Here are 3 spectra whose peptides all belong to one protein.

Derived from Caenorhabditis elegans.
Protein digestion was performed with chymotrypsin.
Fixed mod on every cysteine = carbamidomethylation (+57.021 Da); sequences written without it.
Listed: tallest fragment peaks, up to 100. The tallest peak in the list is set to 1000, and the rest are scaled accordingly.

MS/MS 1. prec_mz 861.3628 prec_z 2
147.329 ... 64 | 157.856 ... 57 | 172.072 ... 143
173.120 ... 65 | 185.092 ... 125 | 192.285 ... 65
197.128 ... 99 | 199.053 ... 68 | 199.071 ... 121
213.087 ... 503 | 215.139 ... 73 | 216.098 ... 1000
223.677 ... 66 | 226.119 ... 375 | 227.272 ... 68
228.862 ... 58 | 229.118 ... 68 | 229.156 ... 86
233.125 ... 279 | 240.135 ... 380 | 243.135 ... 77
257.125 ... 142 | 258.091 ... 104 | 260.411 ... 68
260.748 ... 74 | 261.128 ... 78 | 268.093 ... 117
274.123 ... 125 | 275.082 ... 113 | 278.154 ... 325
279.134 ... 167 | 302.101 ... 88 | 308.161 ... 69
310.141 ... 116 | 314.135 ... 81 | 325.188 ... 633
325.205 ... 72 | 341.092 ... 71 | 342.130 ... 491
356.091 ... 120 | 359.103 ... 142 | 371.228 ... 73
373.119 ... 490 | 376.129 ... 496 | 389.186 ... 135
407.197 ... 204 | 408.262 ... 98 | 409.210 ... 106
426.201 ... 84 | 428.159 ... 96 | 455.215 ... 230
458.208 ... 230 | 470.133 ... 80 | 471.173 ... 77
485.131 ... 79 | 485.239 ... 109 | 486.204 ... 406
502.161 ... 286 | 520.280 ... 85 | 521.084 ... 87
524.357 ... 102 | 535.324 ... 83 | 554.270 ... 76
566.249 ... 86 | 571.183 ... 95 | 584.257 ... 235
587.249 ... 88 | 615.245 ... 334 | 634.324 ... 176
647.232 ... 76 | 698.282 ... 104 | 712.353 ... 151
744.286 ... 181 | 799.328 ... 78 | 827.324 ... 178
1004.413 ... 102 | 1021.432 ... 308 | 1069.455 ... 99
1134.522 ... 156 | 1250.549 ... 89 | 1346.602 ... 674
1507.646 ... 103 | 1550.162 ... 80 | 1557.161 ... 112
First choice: TNCPDICPDEIEKM (99%)
Peaks accounted for: b(2)-NH3 = 199.071; b(2) = 216.098; y(2)-NH3 = 261.128; y(2) = 278.154; int PDE = 342.130; b(3)-NH3 = 359.103; int IEK = 371.228; int CPD = 373.119; b(3) = 376.129; y(3)-H2O = 389.186; y(3) = 407.197; int PDEI = 455.215; int CPDI = 486.204; int CPDE = 502.161; y(4) = 520.280; b(5)-NH3 = 571.183; int PDEIE = 584.257; int PDICPD = 698.282; int PDEIEK = 712.353; y(8)-NH3 = 1004.413; y(8) = 1021.432; y(9) = 1134.522; y(11) = 1346.602

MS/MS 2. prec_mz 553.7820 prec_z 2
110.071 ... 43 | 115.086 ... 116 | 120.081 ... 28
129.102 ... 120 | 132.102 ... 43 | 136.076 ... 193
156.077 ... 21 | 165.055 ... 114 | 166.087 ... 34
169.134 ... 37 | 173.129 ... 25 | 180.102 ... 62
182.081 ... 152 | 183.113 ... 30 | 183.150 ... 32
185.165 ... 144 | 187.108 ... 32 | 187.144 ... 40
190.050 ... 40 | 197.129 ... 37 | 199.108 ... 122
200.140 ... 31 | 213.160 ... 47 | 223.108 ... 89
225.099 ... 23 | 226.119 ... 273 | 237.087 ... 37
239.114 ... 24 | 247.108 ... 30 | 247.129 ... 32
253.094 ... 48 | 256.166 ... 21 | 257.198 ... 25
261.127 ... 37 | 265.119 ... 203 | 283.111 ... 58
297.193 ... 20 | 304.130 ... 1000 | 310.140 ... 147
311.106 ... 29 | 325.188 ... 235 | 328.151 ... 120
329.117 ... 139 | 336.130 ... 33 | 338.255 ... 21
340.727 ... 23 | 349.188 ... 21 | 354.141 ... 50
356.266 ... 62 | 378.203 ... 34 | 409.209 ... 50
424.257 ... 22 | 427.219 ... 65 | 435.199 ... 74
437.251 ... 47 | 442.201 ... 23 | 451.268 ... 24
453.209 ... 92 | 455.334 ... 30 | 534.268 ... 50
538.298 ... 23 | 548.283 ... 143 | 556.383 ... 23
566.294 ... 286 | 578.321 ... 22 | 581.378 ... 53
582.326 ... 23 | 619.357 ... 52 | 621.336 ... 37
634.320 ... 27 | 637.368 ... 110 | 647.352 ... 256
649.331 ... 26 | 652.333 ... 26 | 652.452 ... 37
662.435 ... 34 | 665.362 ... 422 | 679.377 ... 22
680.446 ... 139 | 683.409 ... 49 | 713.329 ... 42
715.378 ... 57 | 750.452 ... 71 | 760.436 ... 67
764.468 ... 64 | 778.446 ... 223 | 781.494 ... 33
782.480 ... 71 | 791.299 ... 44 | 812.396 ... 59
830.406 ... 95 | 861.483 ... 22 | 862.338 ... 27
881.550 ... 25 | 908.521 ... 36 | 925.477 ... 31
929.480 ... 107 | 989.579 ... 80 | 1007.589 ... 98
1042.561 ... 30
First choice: IVDHTVIM[+15.9949]Y (99%)
Peaks accounted for: imm. H = 110.071; imm. Y = 136.076; y(1) = 182.081; a(2) = 185.165; b(2) = 213.160; y(2)-CH4SO = 265.119; y(2)-H2O = 311.106; y(2) = 329.117; int DHT-H2O = 336.130; int DHT = 354.141; y(3)-CH4SO = 378.203; y(3) = 442.201; int HTVI = 451.268; int VDHT = 453.209; a(5) = 538.298; b(5)-H2O = 548.283; b(5) = 566.294; y(5)-CH4SO = 578.321; a(6) = 637.368; b(6)-H2O = 647.352; b(6) = 665.362; y(6)-CH4SO = 715.378; a(7) = 750.452; b(7)-H2O = 760.436; b(7) = 778.446; y(7)-CH4SO = 830.406; b(8)-CH4SO = 861.483; b(8) = 925.477; y(8)-CH4SO = 929.480

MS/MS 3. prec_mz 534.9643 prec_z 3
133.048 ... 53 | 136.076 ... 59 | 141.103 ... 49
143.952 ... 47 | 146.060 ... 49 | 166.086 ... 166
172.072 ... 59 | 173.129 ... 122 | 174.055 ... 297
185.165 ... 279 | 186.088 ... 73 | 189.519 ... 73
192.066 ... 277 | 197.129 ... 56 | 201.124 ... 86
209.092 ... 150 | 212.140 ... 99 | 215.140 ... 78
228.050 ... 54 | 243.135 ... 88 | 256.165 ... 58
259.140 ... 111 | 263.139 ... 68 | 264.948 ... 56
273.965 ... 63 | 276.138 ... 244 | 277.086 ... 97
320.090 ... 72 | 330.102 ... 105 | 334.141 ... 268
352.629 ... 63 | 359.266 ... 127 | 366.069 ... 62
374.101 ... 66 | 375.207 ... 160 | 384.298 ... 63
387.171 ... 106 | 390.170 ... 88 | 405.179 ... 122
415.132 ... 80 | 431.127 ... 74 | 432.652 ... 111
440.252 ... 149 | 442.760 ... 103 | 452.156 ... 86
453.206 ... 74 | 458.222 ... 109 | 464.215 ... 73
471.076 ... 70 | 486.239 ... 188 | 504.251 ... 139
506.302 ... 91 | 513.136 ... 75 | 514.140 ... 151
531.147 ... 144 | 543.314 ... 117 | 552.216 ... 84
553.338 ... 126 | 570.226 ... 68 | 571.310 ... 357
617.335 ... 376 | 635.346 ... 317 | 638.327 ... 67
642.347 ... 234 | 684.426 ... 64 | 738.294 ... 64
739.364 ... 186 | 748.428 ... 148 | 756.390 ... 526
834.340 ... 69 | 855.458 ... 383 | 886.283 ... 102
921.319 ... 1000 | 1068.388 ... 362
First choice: KAEEIANVIEM[+15.9949]KVL (99%)
Peaks accounted for: y(3) = 359.266; int M[+15.9949]KV = 375.207; int EM[+15.9949]K-H2O = 387.171; int IEM[+15.9949] = 390.170; int EM[+15.9949]K = 405.179; b(4) = 458.222; int EM[+15.9949]KV = 504.251; y(4) = 506.302; a(5) = 543.314; b(5) = 571.310; y(5)-H2O = 617.335; y(5) = 635.346; b(6) = 642.347; y(6)-CH4SO = 684.426; b(7)-NH3 = 739.364; y(6) = 748.428; b(7) = 756.390; b(8) = 855.458

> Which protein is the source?
Thioredoxin domain-containing protein (sco-1, Q17557).

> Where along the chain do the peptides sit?
TNCPDICPDEIEKM (168-181), IVDHTVIMY (260-268), KAEEIANVIEMKVL (285-298).

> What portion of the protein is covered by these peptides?
Together they cover 37 out of 312 residues (12%).